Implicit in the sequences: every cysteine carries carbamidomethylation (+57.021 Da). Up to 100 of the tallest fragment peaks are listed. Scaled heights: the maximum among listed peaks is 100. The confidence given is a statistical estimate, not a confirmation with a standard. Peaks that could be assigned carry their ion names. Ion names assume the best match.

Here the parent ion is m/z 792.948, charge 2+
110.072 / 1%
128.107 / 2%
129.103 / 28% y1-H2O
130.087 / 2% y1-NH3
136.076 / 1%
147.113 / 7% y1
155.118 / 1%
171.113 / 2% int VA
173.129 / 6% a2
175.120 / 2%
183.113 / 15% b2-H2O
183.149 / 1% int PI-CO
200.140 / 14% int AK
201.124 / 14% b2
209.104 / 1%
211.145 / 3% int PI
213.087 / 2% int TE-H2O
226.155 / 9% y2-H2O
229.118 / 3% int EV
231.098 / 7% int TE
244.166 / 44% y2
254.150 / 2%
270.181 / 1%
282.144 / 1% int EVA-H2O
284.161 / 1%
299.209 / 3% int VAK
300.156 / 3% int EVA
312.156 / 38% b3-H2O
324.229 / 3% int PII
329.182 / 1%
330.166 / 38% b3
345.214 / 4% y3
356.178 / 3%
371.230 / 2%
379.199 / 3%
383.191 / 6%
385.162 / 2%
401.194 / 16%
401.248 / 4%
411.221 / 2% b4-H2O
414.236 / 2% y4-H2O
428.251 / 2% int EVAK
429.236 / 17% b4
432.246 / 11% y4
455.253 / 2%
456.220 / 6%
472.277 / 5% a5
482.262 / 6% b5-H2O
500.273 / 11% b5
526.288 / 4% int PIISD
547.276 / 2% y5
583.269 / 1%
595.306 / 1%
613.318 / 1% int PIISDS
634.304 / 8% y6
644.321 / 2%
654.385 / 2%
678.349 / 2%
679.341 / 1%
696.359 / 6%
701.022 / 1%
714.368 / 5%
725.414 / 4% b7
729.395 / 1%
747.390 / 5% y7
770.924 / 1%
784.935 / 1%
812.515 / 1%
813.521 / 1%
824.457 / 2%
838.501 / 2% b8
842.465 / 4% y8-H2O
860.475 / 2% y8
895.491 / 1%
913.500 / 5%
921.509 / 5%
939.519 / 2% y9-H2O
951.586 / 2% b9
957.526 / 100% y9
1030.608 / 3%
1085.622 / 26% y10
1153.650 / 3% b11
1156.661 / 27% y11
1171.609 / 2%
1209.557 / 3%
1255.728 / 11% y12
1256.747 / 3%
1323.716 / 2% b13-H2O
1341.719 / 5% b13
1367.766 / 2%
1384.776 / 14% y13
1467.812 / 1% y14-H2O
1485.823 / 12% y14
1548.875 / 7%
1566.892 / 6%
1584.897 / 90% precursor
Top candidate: VTEVAKPIISDSTPK
Assignment confidence: almost certain, 99%
Mods: none
Elemental formula: C70H121N17O24
Calculated monoisotopic mass: 1583.8770 Da
Share of listed intensity explained: 83%
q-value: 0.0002
Source protein: Uncharacterized protein (SMACR_03978, A0A8S9A0S3)
Position in protein: 1043-1057
Protein's organism: Sordaria macrospora
Measured neutral mass: 1583.881 Da

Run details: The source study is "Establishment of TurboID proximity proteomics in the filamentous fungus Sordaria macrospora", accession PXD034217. Organism of origin: Sordaria macrospora. The study establishes TurboID-based proximity labeling (BioID) in the filamentous fungus Sordaria macrospora, using the STRIPAK complex interactor SCI1 as bait. Four biological replicates of a deletion strain complemented with SCI1-TurboID and four of a control strain expressing free TurboID were biotin-boosted, and biotinylated proteins were affinity-enriched and quantified label-free. Experimental condition: material: mycelium; medium: Sordaria Westergaard's medium with 50 nM biotin and 40 mg/L arginine; time: 4 days growth; treatment: biotin boost 10 µM, 30 min; extract: biotin affinity purification (Strep-Tactin). The proteins had been digested by trypsin. Instrument of acquisition: Q Exactive HF. Charge deconvolution was applied to those fragments whose charge was readable.